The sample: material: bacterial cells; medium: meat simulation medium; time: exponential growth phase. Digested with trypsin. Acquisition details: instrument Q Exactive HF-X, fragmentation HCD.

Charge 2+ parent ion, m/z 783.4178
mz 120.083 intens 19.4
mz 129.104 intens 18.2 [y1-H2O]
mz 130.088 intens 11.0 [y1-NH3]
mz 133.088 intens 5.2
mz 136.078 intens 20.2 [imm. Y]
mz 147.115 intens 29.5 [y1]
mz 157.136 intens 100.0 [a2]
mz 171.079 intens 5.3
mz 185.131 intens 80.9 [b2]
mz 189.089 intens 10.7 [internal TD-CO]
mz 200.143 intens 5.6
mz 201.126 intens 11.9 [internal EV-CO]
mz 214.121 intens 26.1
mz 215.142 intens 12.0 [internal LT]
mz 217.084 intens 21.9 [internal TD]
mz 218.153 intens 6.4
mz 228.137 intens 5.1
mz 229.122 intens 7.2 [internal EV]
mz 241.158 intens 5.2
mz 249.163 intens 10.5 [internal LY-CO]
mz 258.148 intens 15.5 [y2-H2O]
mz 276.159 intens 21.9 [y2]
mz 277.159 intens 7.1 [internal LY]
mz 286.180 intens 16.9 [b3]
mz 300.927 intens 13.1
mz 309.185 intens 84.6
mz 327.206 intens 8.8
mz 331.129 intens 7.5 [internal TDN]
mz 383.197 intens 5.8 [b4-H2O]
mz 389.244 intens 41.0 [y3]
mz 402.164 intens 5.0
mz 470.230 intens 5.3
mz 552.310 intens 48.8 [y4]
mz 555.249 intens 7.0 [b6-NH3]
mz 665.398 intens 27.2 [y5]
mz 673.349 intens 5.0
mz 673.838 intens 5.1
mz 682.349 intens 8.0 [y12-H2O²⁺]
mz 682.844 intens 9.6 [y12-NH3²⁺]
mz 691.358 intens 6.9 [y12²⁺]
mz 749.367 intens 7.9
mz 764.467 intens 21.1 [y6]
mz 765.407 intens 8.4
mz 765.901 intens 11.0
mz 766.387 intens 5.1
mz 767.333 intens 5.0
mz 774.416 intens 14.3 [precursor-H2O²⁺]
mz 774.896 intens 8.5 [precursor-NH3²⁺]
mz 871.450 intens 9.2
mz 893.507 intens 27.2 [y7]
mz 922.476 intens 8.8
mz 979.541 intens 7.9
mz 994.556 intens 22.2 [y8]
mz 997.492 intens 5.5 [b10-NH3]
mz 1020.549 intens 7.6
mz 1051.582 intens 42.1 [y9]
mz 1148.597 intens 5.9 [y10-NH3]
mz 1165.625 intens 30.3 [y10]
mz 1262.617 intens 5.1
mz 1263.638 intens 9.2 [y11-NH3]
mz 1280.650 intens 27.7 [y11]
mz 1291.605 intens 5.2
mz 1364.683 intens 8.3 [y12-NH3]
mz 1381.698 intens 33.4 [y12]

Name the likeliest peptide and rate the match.
ALTDNGTEVLYLEK, 99%

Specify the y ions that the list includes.
y1, y2, y3, y4, y5, y6, y7, y8, y9, y10, y11 and y12.